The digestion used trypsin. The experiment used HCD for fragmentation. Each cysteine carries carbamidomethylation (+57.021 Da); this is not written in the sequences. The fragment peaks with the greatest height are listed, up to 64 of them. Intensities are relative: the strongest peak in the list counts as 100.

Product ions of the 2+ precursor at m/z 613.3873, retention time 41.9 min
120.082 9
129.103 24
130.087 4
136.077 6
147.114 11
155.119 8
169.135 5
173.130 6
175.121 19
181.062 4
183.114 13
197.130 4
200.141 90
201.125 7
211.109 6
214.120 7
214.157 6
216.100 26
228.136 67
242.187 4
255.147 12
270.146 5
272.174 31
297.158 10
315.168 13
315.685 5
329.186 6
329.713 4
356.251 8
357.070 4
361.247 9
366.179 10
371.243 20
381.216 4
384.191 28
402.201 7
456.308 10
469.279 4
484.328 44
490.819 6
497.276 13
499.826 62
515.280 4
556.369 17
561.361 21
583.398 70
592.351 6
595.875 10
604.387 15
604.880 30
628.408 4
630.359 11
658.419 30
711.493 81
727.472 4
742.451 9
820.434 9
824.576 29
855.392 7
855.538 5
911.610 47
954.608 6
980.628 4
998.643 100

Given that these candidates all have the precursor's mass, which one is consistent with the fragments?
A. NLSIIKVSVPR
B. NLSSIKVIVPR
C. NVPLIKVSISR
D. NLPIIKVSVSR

It's B: NLSSIKVIVPR. Match counts for b and y ions: 12 for A, 19 for B, 3 for C and 5 for D.

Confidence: 99%
Peaks accounted for: 169.135 int(VP-CO), 173.130 int(LS-CO), 175.121 y1, 183.114 int(LS-H2O), 197.130 int(VP), 200.141 a2, 201.125 int(LS), 211.109 b2-NH3, 228.136 b2, 242.187 int(IK), 255.147 y2-NH3, 272.174 y2, 297.158 b3-H2O, 315.168 b3, 356.251 y6^2, 371.243 y3, 384.191 b4-H2O, 402.201 b4, 456.308 y8^2, 484.328 y4, 490.819 y9-H2O^2, 497.276 b5-H2O, 499.826 y9^2, 556.369 y10^2, 583.398 y5, 604.387 prec-H2O^2, 604.880 prec-NH3^2, 711.493 y6, 742.451 b7, 824.576 y7, 855.538 b8, 911.610 y8, 954.608 b9, 980.628 y9-H2O, 998.643 y9